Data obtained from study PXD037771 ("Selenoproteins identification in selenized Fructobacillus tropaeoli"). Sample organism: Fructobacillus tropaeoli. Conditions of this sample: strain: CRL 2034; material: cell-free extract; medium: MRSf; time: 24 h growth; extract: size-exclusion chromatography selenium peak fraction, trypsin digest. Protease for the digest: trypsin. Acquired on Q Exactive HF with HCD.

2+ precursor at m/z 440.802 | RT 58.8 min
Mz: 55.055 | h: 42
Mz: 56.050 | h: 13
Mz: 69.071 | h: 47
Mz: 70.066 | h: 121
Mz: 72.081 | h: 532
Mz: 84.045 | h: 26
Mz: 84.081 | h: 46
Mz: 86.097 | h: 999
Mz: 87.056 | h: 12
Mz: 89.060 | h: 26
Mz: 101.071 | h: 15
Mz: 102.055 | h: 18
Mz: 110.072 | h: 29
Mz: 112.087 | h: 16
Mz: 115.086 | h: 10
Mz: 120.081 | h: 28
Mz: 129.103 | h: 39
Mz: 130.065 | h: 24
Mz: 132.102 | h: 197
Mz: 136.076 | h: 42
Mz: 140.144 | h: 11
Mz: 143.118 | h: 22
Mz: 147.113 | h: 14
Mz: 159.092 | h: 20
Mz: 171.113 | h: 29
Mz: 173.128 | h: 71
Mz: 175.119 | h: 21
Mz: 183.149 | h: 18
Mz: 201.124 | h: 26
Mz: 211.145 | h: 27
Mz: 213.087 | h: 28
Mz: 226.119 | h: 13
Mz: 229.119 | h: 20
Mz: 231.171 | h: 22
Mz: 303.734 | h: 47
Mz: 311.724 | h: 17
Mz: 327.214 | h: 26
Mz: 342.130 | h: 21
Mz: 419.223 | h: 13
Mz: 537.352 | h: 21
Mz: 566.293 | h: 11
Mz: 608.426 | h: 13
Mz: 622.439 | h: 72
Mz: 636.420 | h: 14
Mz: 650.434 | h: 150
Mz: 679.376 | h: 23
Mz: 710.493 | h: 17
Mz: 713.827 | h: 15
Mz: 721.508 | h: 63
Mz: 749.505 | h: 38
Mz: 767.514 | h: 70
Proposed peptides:
1) IGLRPLVL: probable, 95%
Elemental formula: C42H77N11O9
Monoisotopic mass: 879.5906 Da
Intensity explained: 75%
Backbone bonds with an ion: 5 of 7
Peak assignments:
70.066,imm(P)
72.081,imm(V)
86.097,imm(L/I)
112.087,imm(R-NH3)
132.102,y(1)
143.118,a(2)
171.113,b(2)
183.149,int(PL-CO)
211.145,int(PL)
231.171,y(2)
327.214,int(GLR)
537.352,b(5)
622.439,a(6)
650.434,b(6)
710.493,y(6)
721.508,a(7)
749.505,b(7)
767.514,y(7)